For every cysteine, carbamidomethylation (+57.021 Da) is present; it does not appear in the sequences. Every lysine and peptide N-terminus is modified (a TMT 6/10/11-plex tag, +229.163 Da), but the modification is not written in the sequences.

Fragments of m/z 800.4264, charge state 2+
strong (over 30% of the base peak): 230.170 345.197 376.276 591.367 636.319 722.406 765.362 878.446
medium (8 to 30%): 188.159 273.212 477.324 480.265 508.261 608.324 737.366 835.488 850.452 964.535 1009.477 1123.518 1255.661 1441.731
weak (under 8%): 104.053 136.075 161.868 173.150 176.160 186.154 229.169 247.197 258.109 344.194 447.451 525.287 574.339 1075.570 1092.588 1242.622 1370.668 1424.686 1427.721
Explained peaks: y1 376.28, y2 477.32, y3 591.37, y4 722.41, y5 835.49, y6 964.54, y7 1092.59, y8 1255.66, b1 345.20, b2 508.26, b3 636.32, b4 765.36, b5 878.45, b6 1009.48, b7 1123.52, y3-NH3 574.34, y7-NH3 1075.57, a2 480.27, a3 608.32, a4 737.37, a5 850.45, QE internal 258.11, immonium M 104.05, immonium Y 136.08, tag ion 230.17
Candidates, best first: {"DYQELMNTK": 0.99}
Formula: C64[13C]8H116N14[15N]2O22S; Precursor mass error: +0.2 ppm; Matched intensity: 87%; Source protein: Keratin, type II cytoskeletal 1 (KRT1, P04264); Taxon: Homo sapiens; Measured neutral mass: 1598.838 Da; Order not fixed by the main ion series: none

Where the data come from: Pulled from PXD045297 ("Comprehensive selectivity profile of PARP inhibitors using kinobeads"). organism=Homo sapiens. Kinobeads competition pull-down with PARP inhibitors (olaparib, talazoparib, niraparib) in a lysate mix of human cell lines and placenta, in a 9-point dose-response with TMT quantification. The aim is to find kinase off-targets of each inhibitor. Sample conditions: material: lysate mix of HEK293, K-562, HepG2 cells and placenta; method: kinobeads pull-down, TMT labelled. The proteins underwent trypsin digestion.